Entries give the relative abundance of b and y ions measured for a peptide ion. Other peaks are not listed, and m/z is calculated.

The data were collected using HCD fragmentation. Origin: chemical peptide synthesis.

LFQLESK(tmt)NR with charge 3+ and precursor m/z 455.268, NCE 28
175.119 / 80 (y1)
261.160 / 90 (b2)
367.230 / 90 (y4^2+)
389.218 / 30 (b3)
431.751 / 150 (y5^2+)
488.293 / 400 (y6^2+)
552.322 / 999 (y7^2+)
625.856 / 400 (y8^2+)

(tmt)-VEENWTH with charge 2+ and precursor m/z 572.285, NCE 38
156.077 / 999 (y1)
257.124 / 210 (y2)
329.239 / 110 (b1)
443.204 / 20 (y3)
458.281 / 120 (b2)
587.324 / 220 (b3)
701.367 / 569 (b4)
887.446 / 180 (b5)
988.494 / 80 (b6)

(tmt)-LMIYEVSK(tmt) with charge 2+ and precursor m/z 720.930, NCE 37
343.254 / 789 (b1)
376.276 / 290 (y1)
463.308 / 490 (y2)
474.295 / 999 (b2)
562.376 / 360 (y3)
587.379 / 509 (b3)
691.419 / 280 (y4)
750.442 / 280 (b4)
854.482 / 500 (y5)
879.485 / 539 (b5)
967.566 / 230 (y6)
978.553 / 190 (b6)
1065.585 / 70 (b7)
1098.607 / 280 (y7)

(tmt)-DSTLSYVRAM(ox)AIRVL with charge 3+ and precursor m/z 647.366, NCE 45
132.102 / 160 (y1)
231.170 / 190 (y2)
345.197 / 549 (b1)
387.271 / 210 (y3)
432.229 / 320 (b2)
500.355 / 160 (y4)
533.277 / 999 (b3)
571.393 / 529 (y5)
576.317 / 270 (b8^2+)
611.835 / 110 (b9^2+)
646.361 / 649 (b4)
685.353 / 70 (b10^2+)
720.871 / 40 (b11^2+)
733.393 / 979 (b5)
754.935 / 120 (y13^2+)
896.456 / 400 (b6)
995.525 / 220 (b7)

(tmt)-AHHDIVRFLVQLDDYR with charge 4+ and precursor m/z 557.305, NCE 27
175.119 / 70 (y1)
219.637 / 20 (b2^2+)
288.166 / 100 (b3^2+)
301.207 / 120 (b1)
338.182 / 999 (y2)
341.164 / 10 (y5^2+)
345.680 / 400 (b4^2+)
353.540 / 30 (b7^3+)
402.222 / 50 (b5^2+)
402.563 / 40 (b8^3+)
438.266 / 569 (b2)
440.258 / 140 (b9^3+)
451.756 / 10 (b6^2+)
453.209 / 100 (y3)
473.280 / 110 (b10^3+)
515.967 / 200 (b11^3+)
529.806 / 50 (b7^2+)
553.661 / 10 (b12^3+)
568.236 / 160 (y4)
575.325 / 10 (b3)
592.004 / 50 (b13^3+)
596.985 / 200 (y14^3+)
603.341 / 60 (b8^2+)
630.346 / 110 (b14^3+)
659.883 / 340 (b9^2+)
662.854 / 20 (y10^2+)
681.320 / 200 (y5)
690.352 / 30 (b4)
709.417 / 390 (b10^2+)
712.388 / 100 (y11^2+)
768.930 / 220 (y12^2+)
773.446 / 340 (b11^2+)
809.379 / 110 (y6)
826.444 / 390 (y13^2+)
829.988 / 10 (b12^2+)
887.502 / 10 (b13^2+)
894.973 / 30 (y14^2+)
908.447 / 30 (y7)
945.015 / 20 (b14^2+)
1168.600 / 20 (y9)

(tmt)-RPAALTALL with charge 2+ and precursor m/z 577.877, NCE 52
132.102 / 260 (y1)
245.186 / 190 (y2)
313.203 / 829 (b4^2+)
369.745 / 619 (b5^2+)
386.271 / 999 (b1)
420.269 / 350 (b6^2+)
455.787 / 50 (b7^2+)
483.324 / 50 (b2)
554.361 / 250 (b3)
625.398 / 529 (b4)
738.482 / 220 (b5)
839.530 / 220 (b6)
910.567 / 30 (b7)

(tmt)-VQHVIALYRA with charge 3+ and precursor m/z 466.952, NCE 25
297.682 / 999 (b3^2+)
329.239 / 10 (b1)
347.216 / 799 (b4^2+)
353.716 / 20 (y6^2+)
403.250 / 20 (y7^2+)
403.758 / 200 (b5^2+)
409.219 / 60 (y3)
439.276 / 110 (b6^2+)
457.297 / 230 (b2)
471.780 / 30 (y8^2+)
495.819 / 10 (b7^2+)
522.303 / 130 (y4)
593.341 / 529 (y5)
594.356 / 639 (b3)
693.424 / 40 (b4)
706.425 / 739 (y6)
805.493 / 80 (y7)
806.509 / 40 (b5)

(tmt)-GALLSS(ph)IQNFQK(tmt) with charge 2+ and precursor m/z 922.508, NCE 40
287.192 / 240 (b1)
358.229 / 829 (b2)
376.276 / 679 (y1)
471.313 / 999 (b3)
504.334 / 270 (y2)
584.397 / 629 (b4)
651.403 / 180 (y3)
671.429 / 140 (b5)
765.446 / 190 (y4)
893.504 / 110 (y5)
1006.588 / 40 (y6)

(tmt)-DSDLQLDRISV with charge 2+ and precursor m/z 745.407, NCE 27
345.197 / 400 (b1)
474.303 / 799 (y4)
547.256 / 999 (b3)
586.809 / 400 (b8^2+)
643.351 / 200 (b9^2+)
943.557 / 599 (y8)
1016.510 / 400 (b7)

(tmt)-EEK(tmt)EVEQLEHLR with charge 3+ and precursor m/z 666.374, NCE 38
175.119 / 718 (y1)
288.203 / 104 (y2)
359.213 / 177 (b1)
423.260 / 73 (b3^2+)
425.262 / 375 (y3)
487.782 / 343 (b4^2+)
537.316 / 208 (b5^2+)
554.305 / 83 (y4)
601.837 / 437 (b6^2+)
665.866 / 999 (b7^2+)
722.408 / 302 (b8^2+)
755.433 / 156 (y10^2+)
786.930 / 833 (b9^2+)
795.447 / 146 (y6)
819.954 / 135 (y11^2+)
855.459 / 166 (b10^2+)
912.001 / 291 (b11^2+)
924.490 / 146 (y7)
1023.558 / 104 (y8)
1152.601 / 42 (y9)